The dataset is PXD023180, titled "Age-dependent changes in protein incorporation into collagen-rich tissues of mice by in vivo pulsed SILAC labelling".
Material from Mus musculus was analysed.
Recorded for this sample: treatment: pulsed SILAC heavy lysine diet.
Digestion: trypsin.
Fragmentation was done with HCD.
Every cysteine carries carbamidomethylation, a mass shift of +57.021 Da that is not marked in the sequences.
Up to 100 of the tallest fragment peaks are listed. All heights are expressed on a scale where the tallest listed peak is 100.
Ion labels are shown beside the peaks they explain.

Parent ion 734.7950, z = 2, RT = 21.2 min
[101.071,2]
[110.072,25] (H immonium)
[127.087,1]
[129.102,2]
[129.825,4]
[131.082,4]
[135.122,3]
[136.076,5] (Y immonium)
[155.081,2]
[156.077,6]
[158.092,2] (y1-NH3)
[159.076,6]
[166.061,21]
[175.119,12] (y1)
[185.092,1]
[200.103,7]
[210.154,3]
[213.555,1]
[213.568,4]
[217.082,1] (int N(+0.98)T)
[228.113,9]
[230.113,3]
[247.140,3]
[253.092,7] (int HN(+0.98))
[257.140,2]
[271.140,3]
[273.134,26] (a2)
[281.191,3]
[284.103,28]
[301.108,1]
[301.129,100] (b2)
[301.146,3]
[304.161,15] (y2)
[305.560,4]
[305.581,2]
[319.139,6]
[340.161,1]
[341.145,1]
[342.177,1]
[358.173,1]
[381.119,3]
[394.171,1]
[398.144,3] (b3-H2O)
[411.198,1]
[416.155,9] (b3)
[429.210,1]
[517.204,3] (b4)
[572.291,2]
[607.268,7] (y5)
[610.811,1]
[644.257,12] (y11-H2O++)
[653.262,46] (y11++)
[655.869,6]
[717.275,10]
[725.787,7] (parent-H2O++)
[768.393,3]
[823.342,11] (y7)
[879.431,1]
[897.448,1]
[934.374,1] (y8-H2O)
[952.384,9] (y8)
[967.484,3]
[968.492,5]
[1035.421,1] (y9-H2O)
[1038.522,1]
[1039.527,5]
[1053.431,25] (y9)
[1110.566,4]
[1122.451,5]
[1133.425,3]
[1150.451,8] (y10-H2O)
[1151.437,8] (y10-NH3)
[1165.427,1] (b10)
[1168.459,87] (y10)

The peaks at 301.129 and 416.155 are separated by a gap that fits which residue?
The peaks are 115.026 apart, matching asparagine (N) with deamidation with residue mass 115.027.

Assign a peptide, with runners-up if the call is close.
YHN(+0.98)TESESSEER
Confidence: almost certain, 99%

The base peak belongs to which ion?
That's b2 at m/z 301.129, in other words the first 2 residues (YH), charge 1+.

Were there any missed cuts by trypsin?
None present.